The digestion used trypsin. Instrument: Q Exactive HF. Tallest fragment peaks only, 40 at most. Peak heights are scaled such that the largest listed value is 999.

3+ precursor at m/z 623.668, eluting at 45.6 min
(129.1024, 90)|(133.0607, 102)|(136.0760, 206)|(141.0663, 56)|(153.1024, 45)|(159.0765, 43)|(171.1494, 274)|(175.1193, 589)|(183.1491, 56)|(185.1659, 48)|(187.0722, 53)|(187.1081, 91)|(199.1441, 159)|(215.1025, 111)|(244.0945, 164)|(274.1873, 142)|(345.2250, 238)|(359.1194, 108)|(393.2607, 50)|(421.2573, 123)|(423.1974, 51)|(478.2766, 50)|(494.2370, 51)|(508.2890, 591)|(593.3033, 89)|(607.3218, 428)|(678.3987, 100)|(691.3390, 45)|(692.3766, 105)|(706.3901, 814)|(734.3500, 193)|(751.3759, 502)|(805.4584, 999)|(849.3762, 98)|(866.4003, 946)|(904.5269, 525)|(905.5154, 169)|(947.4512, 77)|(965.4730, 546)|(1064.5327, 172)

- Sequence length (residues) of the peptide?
  17 residues in total.

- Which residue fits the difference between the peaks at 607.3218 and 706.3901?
  Delta = 99.0683; match: valine (V) (residue mass 99.0684).

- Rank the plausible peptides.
    VIAHGEVVVVDQDYAVR (99%)

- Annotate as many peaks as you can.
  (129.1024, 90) unassigned|(133.0607, 102) unassigned|(136.0760, 206) Y immonium|(141.0663, 56) unassigned|(153.1024, 45) unassigned|(159.0765, 43) int. GE-CO|(171.1494, 274) int. VV-CO|(175.1193, 589) y1|(183.1491, 56) unassigned|(185.1659, 48) a2|(187.0722, 53) int. GE|(187.1081, 91) int. VD-CO|(199.1441, 159) int. VV|(215.1025, 111) int. VD|(244.0945, 164) int. DQ|(274.1873, 142) y2|(345.2250, 238) y3|(359.1194, 108) int. DQD|(393.2607, 50) a4|(421.2573, 123) b4|(423.1974, 51) int. HGEV|(478.2766, 50) b5|(494.2370, 51) unassigned|(508.2890, 591) y4|(593.3033, 89) unassigned|(607.3218, 428) b6|(678.3987, 100) a7|(691.3390, 45) unassigned|(692.3766, 105) unassigned|(706.3901, 814) b7|(734.3500, 193) y6-NH3|(751.3759, 502) y6|(805.4584, 999) b8|(849.3762, 98) y7-NH3|(866.4003, 946) y7|(904.5269, 525) b9|(905.5154, 169) unassigned|(947.4512, 77) y8-H2O|(965.4730, 546) y8|(1064.5327, 172) y9

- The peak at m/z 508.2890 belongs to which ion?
  The m/z 508.2890 peak is y4, meaning the last 4 residues (YAVR), charge 1+.

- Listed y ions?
  y1, y2, y3, y4, y6, y7, y8 and y9.

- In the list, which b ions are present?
  b4, b5, b6, b7, b8 and b9.